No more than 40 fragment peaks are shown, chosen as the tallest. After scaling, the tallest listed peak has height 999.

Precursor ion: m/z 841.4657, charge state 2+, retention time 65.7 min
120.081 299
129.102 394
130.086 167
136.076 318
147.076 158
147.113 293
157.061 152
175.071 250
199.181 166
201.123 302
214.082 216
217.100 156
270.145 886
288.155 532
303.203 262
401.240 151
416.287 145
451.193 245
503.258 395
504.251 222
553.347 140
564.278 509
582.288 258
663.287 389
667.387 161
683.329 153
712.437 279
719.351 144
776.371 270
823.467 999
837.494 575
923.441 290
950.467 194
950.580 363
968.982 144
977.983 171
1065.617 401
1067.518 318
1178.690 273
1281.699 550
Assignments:
y1: 147.11
y3: 303.20
y4: 416.29
y5: 553.35
y6: 667.39
y8: 837.49
y9: 950.58
y11: 1178.69
y12: 1281.70
b2: 175.07
b3: 288.16
b4: 401.24
b5: 504.25
y1-H2O: 129.10
y1-NH3: 130.09
b2-H2O: 157.06
b3-H2O: 270.15
a2: 147.08
int SL: 201.12
int LC: 217.10
Suggested sequence: SSLLCLDLGLNHIGVK
Reliability: 99%
Runners-up: nothing close
Calculated monoisotopic mass: 1680.9233 Da
Error: -3.8 ppm
Explained intensity: 50%
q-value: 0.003
Protein: NACHT, LRR and PYD domains-containing protein 2 (NLRP2, Q9NX02)
Protein positions: 925-940
Taxon: Homo sapiens
Precursor neutral mass: 1680.917 Da
Stretches of unproven order: L6-D7, G9-L10, G14-V15

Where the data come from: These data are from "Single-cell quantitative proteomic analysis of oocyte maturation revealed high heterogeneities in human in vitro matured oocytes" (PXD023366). The specimen is from Homo sapiens. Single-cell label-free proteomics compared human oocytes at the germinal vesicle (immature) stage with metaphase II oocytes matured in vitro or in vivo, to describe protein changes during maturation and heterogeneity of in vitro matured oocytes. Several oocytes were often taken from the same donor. Conditions of this sample: material: oocyte (single cell); time: germinal vesicle stage; treatment: none (immature). The enzyme used for digestion was trypsin. The peptide ions were fragmented by HCD; the mass spectrometer was Q Exactive HF.